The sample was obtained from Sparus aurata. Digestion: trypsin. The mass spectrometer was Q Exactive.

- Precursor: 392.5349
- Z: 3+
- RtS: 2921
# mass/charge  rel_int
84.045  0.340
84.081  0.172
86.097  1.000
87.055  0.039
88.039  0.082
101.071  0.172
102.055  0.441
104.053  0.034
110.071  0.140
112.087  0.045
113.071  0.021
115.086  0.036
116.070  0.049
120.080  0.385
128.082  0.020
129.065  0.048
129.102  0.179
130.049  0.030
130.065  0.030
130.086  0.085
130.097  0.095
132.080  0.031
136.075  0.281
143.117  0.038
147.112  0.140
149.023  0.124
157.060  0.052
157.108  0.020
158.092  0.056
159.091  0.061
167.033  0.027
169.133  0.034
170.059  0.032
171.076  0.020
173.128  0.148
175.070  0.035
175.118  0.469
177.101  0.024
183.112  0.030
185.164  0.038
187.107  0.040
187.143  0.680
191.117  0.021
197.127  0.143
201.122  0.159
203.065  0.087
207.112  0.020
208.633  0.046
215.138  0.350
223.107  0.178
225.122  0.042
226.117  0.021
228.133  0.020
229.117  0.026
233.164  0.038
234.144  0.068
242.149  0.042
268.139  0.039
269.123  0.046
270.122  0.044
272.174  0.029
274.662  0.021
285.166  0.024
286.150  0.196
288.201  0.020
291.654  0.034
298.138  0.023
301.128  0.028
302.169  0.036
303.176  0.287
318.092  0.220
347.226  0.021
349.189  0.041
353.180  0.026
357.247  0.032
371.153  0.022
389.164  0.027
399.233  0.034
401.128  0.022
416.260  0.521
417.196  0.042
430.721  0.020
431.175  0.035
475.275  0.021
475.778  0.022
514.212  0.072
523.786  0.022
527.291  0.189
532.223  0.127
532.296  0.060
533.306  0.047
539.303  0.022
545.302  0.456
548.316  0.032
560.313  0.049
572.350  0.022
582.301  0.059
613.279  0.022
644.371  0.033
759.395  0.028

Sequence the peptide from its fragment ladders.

Charge 3+ and m/z 392.5349 put the neutral mass of the precursor at 1174.583 Da.

y series from the C-terminal end, starting value H2O + H+ (19.018):
y1 175.118: +156.100 = R
y2 303.176: +128.058 = Q
y3 416.260: +113.084 = L/I
y4 545.302: +129.042 = E
y5 644.371: +99.069 = V
y6 759.395: +115.024 = D
Mass difference, last y ion to MH+: 416.20 = an unread stretch

The b ions, taken from the N-terminus, build up from a proton (1.007):
b2 215.138: +214.131 = a gap consistent with L/I + T
b3 302.169: +87.031 = S
b4 417.196: +115.027 = D
b5 532.223: +115.027 = D

What the steps support is <214.131>SDDVELQR; they leave the rest open. Each L may be isoleucine.

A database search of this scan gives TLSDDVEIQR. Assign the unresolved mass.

- TL: calculated 214.132, observed 214.131
Total: 1174.583 Da calculated, 1174.583 Da from the precursor.

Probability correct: 99%
Explained peaks:
84.05 imm(E-H2O)
86.10 imm(L/I)
88.04 imm(D)
101.07 imm(Q)
102.06 imm(E)
112.09 imm(R-NH3)
157.11 y(1)-H2O
158.09 y(1)-NH3
173.13 internal-LS-CO
175.07 internal-SD-CO
175.12 y(1)
183.11 internal-LS-H2O
187.14 a(2)
197.13 b(2)-H2O
201.12 internal-LS
203.07 internal-SD
208.63 y(3) 2+
215.14 b(2)
229.12 internal-VE
242.15 internal-IQ
285.17 y(2)-H2O
286.15 y(2)-NH3
302.17 b(3)
303.18 y(2)
318.09 internal-SDD
399.23 y(3)-NH3
416.26 y(3)
417.20 b(4)
431.18 internal-LSDD
514.21 b(5)-H2O
527.29 y(4)-H2O
532.22 b(5)
545.30 y(4)
613.28 b(6)-H2O
644.37 y(5)
759.40 y(6)